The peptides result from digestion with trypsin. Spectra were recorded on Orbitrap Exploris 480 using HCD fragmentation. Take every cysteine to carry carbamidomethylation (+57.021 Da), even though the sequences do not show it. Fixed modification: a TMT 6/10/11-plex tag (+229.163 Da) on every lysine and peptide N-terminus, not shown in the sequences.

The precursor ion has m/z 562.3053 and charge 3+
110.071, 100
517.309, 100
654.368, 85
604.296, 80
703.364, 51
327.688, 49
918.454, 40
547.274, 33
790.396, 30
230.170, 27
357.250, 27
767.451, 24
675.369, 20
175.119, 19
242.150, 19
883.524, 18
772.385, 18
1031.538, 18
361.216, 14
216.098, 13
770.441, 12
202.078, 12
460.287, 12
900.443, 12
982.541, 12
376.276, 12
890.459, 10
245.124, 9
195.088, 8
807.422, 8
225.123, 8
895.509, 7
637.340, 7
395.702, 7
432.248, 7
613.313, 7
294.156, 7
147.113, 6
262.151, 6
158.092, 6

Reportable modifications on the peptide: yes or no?
Yes, as follows: deamidation on N3.

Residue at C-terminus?
Residue: arginine (R).

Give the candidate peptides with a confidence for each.
  MAN(+0.98)GVSQLHGVVSR - firm

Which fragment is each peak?
110.07 is immonium H | 158.09 is y1-NH3 | 175.12 is y1 | 195.09 is HG internal | 216.10 is SQ internal | 230.17 is tag ion | 242.15 is QL internal | 245.12 is y2-NH3 | 262.15 is y2 | 294.16 is HGV internal | 327.69 is y6 2+ | 432.25 is b2 | 460.29 is y4 | 517.31 is y5 | 547.27 is b3 | 604.30 is b4 | 613.31 is b10 2+ | 637.34 is y6-NH3 | 654.37 is y6 | 675.37 is a5 | 703.36 is b5 | 767.45 is y7 | 772.39 is b6-H2O | 790.40 is b6 | 890.46 is a7 | 895.51 is y8 | 900.44 is b7-H2O | 918.45 is b7 | 982.54 is y9 | 1031.54 is b8

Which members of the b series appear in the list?
b2, b3, b4, b5, b6, b7, b8 and b10.

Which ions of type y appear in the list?
y1, y2, y4, y5, y6, y7, y8 and y9.

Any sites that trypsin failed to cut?
No.